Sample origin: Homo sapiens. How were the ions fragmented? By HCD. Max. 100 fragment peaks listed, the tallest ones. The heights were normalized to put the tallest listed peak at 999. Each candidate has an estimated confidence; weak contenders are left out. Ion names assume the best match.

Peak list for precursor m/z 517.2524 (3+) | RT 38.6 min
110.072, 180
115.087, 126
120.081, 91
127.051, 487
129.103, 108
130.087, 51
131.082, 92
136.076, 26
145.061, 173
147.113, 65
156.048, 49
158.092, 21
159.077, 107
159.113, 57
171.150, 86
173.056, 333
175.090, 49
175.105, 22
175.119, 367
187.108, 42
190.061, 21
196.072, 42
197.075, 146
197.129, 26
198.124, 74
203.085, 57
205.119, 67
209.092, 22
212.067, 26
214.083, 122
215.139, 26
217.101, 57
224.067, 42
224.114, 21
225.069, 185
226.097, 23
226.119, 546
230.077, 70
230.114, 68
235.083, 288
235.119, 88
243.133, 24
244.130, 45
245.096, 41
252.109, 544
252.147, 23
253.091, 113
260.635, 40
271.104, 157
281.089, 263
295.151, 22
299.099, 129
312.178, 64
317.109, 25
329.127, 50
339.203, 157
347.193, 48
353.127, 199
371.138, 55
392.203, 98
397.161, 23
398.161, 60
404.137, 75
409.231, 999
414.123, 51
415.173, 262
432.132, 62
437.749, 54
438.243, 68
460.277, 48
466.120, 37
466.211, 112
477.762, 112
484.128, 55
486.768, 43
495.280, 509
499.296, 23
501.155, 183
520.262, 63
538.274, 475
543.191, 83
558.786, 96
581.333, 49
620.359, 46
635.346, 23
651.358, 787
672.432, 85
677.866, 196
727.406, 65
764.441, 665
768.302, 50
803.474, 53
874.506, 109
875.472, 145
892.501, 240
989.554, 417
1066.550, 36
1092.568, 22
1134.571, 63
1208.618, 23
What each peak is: 175.119: y1 +R | 312.178: y2 +H | 409.231: y3 +P | 205.119: y3 2+ | 538.274: y4 +E | 651.358: y5 +L | 764.441: y6 +L | 892.501: y7 +Q | 989.554: y8 +P | 495.280: y8 2+ | 158.092: y1-NH3 | 295.151: y2-NH3 | 392.203: y3-NH3 | 520.262: y4-H2O | 260.635: y4-H2O 2+ | 875.472: y7-NH3 | 437.749: y7-H2O 2+ | 438.243: y7-NH3 2+ | 486.768: y8-NH3 2+ | 127.051: int. GS-H2O | 145.061: int. GS | 159.113: int. SV-CO | 187.108: int. SV | 198.124: int. PQ-CO | 215.139: int. LE-CO | 226.119: int. PQ | 235.119: int. PH | 243.133: int. LE | 244.130: int. GSV | 339.203: int. PQL | 581.333: int. PQLLE | 110.072: imm(H)
Peptide: [Carbamyl]-NGSVC[Carbamidomethyl]PQLLEPHR
Estimated probability: 90%
Other possibilities: none
Chemical formula: C64H104N22O21S
Calculated mass: 1548.7467 Da
Precursor error: -7.3 ppm
Matched intensity: 54%
Backbone bonds with an ion: 8 of 12
Taxon: Homo sapiens
Observed mass: 1548.735 Da